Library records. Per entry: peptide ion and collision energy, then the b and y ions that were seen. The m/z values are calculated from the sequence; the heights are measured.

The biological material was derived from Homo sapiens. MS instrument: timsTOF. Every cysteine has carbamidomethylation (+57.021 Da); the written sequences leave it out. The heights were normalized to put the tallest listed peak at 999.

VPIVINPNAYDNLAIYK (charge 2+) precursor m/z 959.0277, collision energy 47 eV
310.176 466 y2
310.213 562 b3
409.281 999 b4
494.297 941 y4
522.365 504 b5
607.381 514 y5
636.408 330 b6
836.451 582 y7
1184.595 281 y10
1281.647 107 y11

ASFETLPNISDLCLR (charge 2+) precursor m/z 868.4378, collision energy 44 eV
435.187 999 b4
448.234 416 y3
536.235 825 b5
561.318 402 y4
649.319 583 b6
676.345 243 y5
746.372 326 b7
763.377 340 y6
860.415 513 b8
990.504 264 y8
1087.556 472 y9
1200.641 76 y10
1301.688 305 y11

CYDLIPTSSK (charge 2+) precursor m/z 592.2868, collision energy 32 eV
321.177 699 y3
439.128 916 b3
519.277 458 y5
552.212 549 b4
632.361 658 y6
665.296 999 b5
745.445 708 y7
860.472 708 y8
1023.536 608 y9